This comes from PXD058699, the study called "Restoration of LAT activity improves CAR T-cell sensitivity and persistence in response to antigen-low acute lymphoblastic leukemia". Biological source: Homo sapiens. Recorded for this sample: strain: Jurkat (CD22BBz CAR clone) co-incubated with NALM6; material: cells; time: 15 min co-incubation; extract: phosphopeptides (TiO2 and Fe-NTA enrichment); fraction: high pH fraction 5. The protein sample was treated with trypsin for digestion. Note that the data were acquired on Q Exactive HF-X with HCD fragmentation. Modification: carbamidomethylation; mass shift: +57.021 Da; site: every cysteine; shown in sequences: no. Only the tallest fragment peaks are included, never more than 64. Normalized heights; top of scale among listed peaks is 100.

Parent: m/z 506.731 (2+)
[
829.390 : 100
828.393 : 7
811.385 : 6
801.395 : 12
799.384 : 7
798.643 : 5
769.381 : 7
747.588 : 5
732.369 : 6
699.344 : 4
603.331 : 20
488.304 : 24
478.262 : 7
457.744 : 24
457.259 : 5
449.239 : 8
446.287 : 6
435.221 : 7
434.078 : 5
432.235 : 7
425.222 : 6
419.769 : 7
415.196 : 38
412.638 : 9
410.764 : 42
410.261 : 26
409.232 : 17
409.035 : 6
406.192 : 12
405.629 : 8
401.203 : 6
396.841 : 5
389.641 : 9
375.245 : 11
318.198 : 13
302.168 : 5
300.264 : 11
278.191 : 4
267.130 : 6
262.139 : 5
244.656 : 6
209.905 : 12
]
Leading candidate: LS[Phospho]EDGLHR[Label:13C(6)], probability 99%
Mods: phosphorylation on S2 and a heavy SILAC label on R8; Monoisotopic mass: 1011.4482 Da; Intensity explained: 22%; Cleavages seen: 4 of 7; Organism: Homo sapiens
Fragment assignments: parent-H3PO4++ at 457.744 | y4 at 488.304 | y5 at 603.331 | y2 at 318.198 | y7-H3PO4 at 801.395 | y4++ at 244.656 | y6 at 732.369 | y7-H3PO4++ at 401.203 | y5++ at 302.168